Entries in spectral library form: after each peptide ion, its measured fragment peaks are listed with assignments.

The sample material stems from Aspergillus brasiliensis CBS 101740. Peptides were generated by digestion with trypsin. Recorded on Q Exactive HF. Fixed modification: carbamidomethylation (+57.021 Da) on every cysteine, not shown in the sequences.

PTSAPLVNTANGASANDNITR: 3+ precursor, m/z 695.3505
1219.643   0.33; 1132.521   0.49 [y11]; 1018.485   0.48 [y10]; 972.752   0.13; 961.469   0.27 [y9]; 904.469   0.16; 890.428   1.00 [y8]; 808.407   0.23
804.384   0.14; 803.394   0.44 [y7]; 732.359   0.32 [y6]; 666.384   0.32 [b7]; 618.319   0.20 [y5]; 613.105   0.14; 586.894   0.16; 567.310   0.29 [b6]
508.296   0.14; 503.295   0.26 [y4]; 491.257   0.16; 432.233   0.35; 357.176   0.37 [b4]; 315.165   0.13 [internal VNT]; 230.077   0.18 [internal ND]; 214.838   0.13
211.143   0.17 [internal PL]; 199.108   0.20 [b2]; 198.086   0.34; 183.149   0.22 [internal PL-CO]; 175.119   0.29 [y1]; 171.111   0.20 [a2]; 158.206   0.13
Probability correct: 99%

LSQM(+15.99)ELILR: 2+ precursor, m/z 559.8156
933.464   0.09; 932.478   0.10; 918.491   0.08 [y7]; 901.458   0.06 [y7-NH3]; 821.851   0.08; 790.441   0.18 [y6]; 643.411   0.19 [y5]; 577.251   0.08
514.365   0.10 [y4]; 496.215   0.08; 401.289   0.10 [y3]; 288.202   0.24 [y2]; 271.174   0.09 [y2-NH3]; 268.922   0.07; 216.098   0.08 [internal SQ]; 201.121   0.14 [b2]
197.128   0.08; 185.128   0.18; 175.118   0.35 [y1]; 173.128   0.15 [a2]; 159.091   0.13; 157.133   0.31; 147.112   0.09; 136.075   0.14
129.102   0.24; 120.081   0.18; 110.071   0.14; 107.753   0.07; 105.067   0.07; 102.213   0.06; 102.055   0.10 [imm E]; 101.071   0.19 [imm Q]
87.056   0.08; 86.261   0.08; 86.097   1.00 [imm L/I]; 85.942   0.07; 84.916   0.07; 84.082   0.17; 84.045   0.09 [imm E-H2O]; 79.193   0.06
Probability correct: 99%